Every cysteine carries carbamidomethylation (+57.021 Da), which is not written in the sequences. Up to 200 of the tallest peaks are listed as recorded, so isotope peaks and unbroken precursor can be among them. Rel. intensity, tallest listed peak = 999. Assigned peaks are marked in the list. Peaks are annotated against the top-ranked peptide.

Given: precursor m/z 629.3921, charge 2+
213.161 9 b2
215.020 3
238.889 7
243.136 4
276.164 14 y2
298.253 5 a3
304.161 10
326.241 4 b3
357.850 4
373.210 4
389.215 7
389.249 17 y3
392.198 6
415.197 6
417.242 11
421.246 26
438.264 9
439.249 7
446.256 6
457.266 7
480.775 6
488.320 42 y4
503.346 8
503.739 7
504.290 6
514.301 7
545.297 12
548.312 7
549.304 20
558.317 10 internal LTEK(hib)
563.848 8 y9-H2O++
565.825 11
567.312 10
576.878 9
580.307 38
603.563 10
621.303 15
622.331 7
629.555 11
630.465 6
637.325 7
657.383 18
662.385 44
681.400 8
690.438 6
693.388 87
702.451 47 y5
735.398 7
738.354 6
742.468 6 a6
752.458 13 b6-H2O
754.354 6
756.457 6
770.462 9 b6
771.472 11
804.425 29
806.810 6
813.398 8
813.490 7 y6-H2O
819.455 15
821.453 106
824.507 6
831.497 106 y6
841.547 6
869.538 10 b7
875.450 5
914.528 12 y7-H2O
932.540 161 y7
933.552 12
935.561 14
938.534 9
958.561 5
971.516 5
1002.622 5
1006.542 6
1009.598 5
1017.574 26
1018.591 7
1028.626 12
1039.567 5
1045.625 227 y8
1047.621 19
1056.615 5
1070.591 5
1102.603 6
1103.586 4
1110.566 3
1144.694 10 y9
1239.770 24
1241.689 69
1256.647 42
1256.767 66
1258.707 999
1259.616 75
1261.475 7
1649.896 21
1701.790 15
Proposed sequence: LVLTEK(hib)VLTR (high)
Modified residues: hydroxyisobutyrylation on K6
Formula: C57H104N14O17
Calculated monoisotopic mass: 1256.7704 Da
Error: -0.6 ppm
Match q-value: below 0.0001
From protein: A-kinase anchor protein 13 (Akap13, E9Q394)
Protein positions: 2515-2524
Species: Mus musculus
Measured neutral mass: 1256.770 Da

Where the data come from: Sample organism: Mus musculus. The sample: material: kidney. The proteins were cleaved with trypsin. Acquisition instrument: timsTOF Pro. Fragments with a clear isotope pattern were recalculated as singly charged ions.